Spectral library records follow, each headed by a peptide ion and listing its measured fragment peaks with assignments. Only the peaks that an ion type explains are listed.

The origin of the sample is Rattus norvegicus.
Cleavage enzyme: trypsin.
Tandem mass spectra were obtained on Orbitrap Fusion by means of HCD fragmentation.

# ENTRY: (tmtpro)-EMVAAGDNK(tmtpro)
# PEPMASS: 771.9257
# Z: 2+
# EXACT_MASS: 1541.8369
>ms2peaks
[305.214, 47] = intact tag
[406.262, 17] = a1+
[434.257, 100] = b1+
[451.319, 39] = y1+
[537.302, 17] = a2+
[548.336, 7] = y2-NH3+
[565.297, 95] = b2+
[565.362, 77] = y2+
[636.370, 24] = a3+
[664.365, 75] = b3+
[680.389, 16] = y3+
[707.407, 6] = a4+
[735.403, 71] = b4+
[737.411, 47] = y4+
[762.920, 6] = p-H2O++
[806.439, 39] = b5+
[808.448, 41] = y5+
[863.461, 13] = b6+
[879.485, 51] = y6+
[978.487, 41] = b7+
[978.553, 15] = y7+
[1092.531, 8] = b8+
[1109.592, 13] = y8+
END
Est. probability: 99%

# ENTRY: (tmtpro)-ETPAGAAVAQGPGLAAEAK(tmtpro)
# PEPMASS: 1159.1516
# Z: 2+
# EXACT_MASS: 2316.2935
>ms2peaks
[305.214, 26] = intact tag
[325.187, 4] = internal GPGL
[339.203, 5] = internal PGLA
[368.193, 22] = internal PAGAA
[406.262, 13] = a1+
[434.257, 89] = b1+
[451.320, 70] = y1+
[467.261, 12] = internal PAGAAV
[507.310, 21] = a2+
[517.293, 8] = b2-H2O+
[522.357, 59] = y2+
[535.305, 100] = b2+
[633.389, 5] = y3-H2O+
[651.399, 40] = y3+
[675.398, 11] = a4+
[703.394, 27] = b4+
[722.436, 49] = y4+
[760.415, 20] = b5+
[793.473, 43] = y5+
[803.457, 15] = a6+
[831.453, 41] = b6+
[874.494, 6] = a7+
[891.999, 5] = y17++
[902.490, 80] = b7+
[906.555, 8] = y6+
[973.563, 9] = a8+
[1001.558, 60] = b8+
[1060.631, 52] = y8+
[1072.595, 39] = b9+
[1117.651, 59] = y9+
[1150.147, 9] = p-H2O++
[1200.653, 32] = b10+
[1228.683, 14] = y10-NH3+
[1245.712, 10] = y10+
[1257.673, 14] = b11+
[1316.745, 22] = y11+
[1411.747, 4] = b13+
[1415.816, 8] = y12+
[1486.854, 6] = y13+
[1524.828, 5] = b14+
[1783.004, 10] = y17+
END
Est. probability: 99%